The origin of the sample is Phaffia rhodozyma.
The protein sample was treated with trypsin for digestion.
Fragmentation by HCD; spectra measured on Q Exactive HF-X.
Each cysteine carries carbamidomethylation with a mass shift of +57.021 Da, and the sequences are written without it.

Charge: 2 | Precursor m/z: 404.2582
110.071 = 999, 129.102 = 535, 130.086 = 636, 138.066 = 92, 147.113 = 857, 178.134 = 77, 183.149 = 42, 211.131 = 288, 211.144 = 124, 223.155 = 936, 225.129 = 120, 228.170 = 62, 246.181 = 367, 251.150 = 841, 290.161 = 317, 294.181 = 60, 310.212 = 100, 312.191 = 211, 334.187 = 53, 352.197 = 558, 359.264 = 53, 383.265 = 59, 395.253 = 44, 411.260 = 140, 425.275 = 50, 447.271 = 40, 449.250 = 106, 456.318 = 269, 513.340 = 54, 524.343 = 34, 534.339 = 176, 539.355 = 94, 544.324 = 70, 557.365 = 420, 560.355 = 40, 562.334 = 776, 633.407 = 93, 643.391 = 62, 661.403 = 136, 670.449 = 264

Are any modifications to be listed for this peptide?
No, none to report.

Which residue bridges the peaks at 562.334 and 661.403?
The separation is 99.069, consistent with valine (V) at residue mass 99.068.

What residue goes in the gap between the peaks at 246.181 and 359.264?
The difference is 113.083, which corresponds to leucine or isoleucine (L/I), residue mass 113.084.

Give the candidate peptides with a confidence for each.
HITPLVK
Reliability: almost certain, 99%

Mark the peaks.
147.113 -> y1 | 246.181 -> y2 | 359.264 -> y3 | 456.318 -> y4 | 557.365 -> y5 | 670.449 -> y6 | 251.150 -> b2 | 352.197 -> b3 | 449.250 -> b4 | 225.129 -> b4++ | 562.334 -> b5 | 661.403 -> b6 | 129.102 -> y1-H2O | 130.086 -> y1-NH3 | 228.170 -> y2-H2O | 539.355 -> y5-H2O | 334.187 -> b3-H2O | 544.324 -> b5-H2O | 643.391 -> b6-H2O | 223.155 -> a2 | 534.339 -> a5 | 633.407 -> a6 | 395.253 -> p-H2O++ | 183.149 -> internal PL-CO | 211.144 -> internal PL | 294.181 -> internal ITP-H2O | 310.212 -> internal PLV | 312.191 -> internal ITP | 411.260 -> internal TPLV | 425.275 -> internal ITPL | 110.071 -> imm. H

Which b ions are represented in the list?
b2, b3, b4, b5 and b6.

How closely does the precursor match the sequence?
Calc. m/z 404.2580, error +0.5 ppm.